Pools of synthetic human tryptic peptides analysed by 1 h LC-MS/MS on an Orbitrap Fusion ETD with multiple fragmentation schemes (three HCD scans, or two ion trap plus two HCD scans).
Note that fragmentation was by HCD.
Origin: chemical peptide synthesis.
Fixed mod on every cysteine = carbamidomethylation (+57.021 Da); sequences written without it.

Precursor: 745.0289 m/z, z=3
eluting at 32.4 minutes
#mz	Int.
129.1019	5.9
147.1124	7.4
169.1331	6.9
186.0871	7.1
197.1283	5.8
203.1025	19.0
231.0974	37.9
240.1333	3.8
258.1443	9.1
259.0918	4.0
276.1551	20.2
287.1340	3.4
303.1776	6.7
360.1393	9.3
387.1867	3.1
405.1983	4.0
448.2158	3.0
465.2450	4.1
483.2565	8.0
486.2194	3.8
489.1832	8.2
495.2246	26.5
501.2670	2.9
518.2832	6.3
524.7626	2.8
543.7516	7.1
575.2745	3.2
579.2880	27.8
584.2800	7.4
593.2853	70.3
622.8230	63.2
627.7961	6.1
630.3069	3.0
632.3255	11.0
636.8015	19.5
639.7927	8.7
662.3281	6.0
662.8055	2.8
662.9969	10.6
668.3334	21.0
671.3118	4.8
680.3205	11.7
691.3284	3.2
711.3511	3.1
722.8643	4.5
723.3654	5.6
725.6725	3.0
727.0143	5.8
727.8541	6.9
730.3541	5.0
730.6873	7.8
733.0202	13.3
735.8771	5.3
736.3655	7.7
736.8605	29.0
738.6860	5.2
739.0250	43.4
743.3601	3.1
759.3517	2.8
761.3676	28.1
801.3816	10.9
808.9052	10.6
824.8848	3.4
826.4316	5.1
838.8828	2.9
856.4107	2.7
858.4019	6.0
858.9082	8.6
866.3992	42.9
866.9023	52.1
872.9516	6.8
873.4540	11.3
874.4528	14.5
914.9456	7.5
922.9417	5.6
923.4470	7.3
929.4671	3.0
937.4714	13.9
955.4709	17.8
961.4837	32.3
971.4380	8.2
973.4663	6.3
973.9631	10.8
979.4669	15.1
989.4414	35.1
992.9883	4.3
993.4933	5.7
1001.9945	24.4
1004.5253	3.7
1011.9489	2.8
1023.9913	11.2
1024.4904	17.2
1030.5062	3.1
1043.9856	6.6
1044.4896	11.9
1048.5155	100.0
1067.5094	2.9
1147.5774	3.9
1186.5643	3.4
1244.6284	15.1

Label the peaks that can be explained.
| m/z | ion |
|---|---|
| 1048.5155 | y(9) |
| 593.2853 | b(10)++ |
| 622.8230 | y(11)++ |
| 739.0250 | parent-H2O+++ |
| 231.0974 | b(2) |
| 989.4414 | b(8) |
| 961.4837 | y(8) |
| 736.8605 | b(13)++ |
| 761.3676 | y(6) |
| 495.2246 | b(8)++ |
| 1001.9945 | y(17)++ |
| 668.3334 | y(17)+++ |
| 276.1551 | y(2) |
| 636.8015 | b(11)++ |
| 203.1025 | y(3)++ |
| 979.4669 | b(17)++ |
| 1244.6284 | y(11) |
| 874.4528 | y(7) |
| 937.4714 | y(16)++ |
| 1044.4896 | b(18)++ iso1 |
| 680.3205 | b(12)++ |
| 873.4540 | y(15)++ iso1 |
| 632.3255 | y(5) |
| 801.3816 | b(14)++ |
| 808.9052 | y(14)++ |
| 360.1393 | b(3) |
| 258.1443 | y(2)-H2O |
| 858.9082 | b(15)++ iso1 |
| 971.4380 | b(8)-H2O |
| 489.1832 | b(4) |
| 914.9456 | b(16)++ |
| 584.2800 | b(10)-H2O++ |
| 147.1124 | y(1) |
| 543.7516 | b(9)++ |
| 169.1331 | PV-CO internal |
| 727.8541 | b(13)-H2O++ |
| 872.9516 | y(15)++ |
| 1043.9856 | b(18)++ |
| 518.2832 | y(4) |
| 627.7961 | b(11)-H2O++ |
| 858.4019 | b(15)++ |
| 129.1019 | y(1)-H2O |
| 197.1283 | PV internal |
| 993.4933 | y(17)-H2O++ iso1 |
| 735.8771 | y(13)-NH3++ |
| 671.3118 | b(12)-H2O++ |
| 992.9883 | y(17)-H2O++ |
| 405.1983 | y(3) |
| 259.0918 | EE internal |
| 1147.5774 | y(10) |
| 486.2194 | b(8)-H2O++ |
| 387.1867 | y(3)-H2O |
| 711.3511 | y(18)+++ |
| 743.3601 | y(6)-H2O |
| 1030.5062 | y(9)-H2O |
| 501.2670 | KEKD internal |
| 524.7626 | y(9)++ |
| 856.4107 | b(7)-H2O |

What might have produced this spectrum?
TEEEKEKDPVSSLENLEEK (0.99)